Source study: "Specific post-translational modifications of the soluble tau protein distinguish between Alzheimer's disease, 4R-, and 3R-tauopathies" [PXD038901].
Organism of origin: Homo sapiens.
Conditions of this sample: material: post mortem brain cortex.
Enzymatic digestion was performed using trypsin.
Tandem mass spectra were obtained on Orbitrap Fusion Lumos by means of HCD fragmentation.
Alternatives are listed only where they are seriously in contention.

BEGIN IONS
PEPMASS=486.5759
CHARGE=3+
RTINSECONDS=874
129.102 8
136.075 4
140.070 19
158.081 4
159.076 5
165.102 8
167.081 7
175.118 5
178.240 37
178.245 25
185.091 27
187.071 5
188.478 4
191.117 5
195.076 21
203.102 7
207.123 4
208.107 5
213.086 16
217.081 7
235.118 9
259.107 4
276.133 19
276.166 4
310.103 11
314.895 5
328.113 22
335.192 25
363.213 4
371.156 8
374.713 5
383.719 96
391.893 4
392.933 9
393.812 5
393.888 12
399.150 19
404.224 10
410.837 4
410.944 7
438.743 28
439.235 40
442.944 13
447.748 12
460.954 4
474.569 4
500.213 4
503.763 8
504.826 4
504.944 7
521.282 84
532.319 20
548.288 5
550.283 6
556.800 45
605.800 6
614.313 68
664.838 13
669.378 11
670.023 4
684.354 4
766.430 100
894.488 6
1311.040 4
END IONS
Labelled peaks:
  175.118 y(1)
  276.166 y(2)
  404.224 y(3)
  532.319 y(4)
  669.378 y(5)
  335.192 y(5)^2
  766.430 y(6)
  383.719 y(6)^2
  894.488 y(7)
  447.748 y(7)^2
  521.282 y(8)^2
  556.800 y(9)^2
  614.313 y(10)^2
  664.838 y(11)^2
  374.713 y(6)-H2O^2
  438.743 y(7)-H2O^2
  439.235 y(7)-NH3^2
  548.288 y(9)-NH3^2
  605.800 y(10)-NH3^2
  213.086 b(2)-H2O
  328.113 b(3)-H2O
  399.150 b(4)-H2O
  203.102 a(2)
  159.076 int(DA-CO)
  187.071 int(DA)
  207.123 int(PH-CO)
  217.081 int(TD)
  235.118 int(PH)
  276.133 int(FQ)
  363.213 int(PHK)
Candidate: ETDAFQPHKQTR
How sure: 0.99
Could also be: none in contention
Elemental formula: C62H96N20O21
Monoisotopic mass: 1456.7059 Da
Error: -0.0 ppm
Matched intensity: 70%
Backbone bonds with an ion: 11 of 11
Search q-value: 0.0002
Protein match: Nidogen-1 (NID1, P14543)
Location: 1183-1194
Species: Homo sapiens
Observed mass: 1456.706 Da
Residues the ladder does not order: none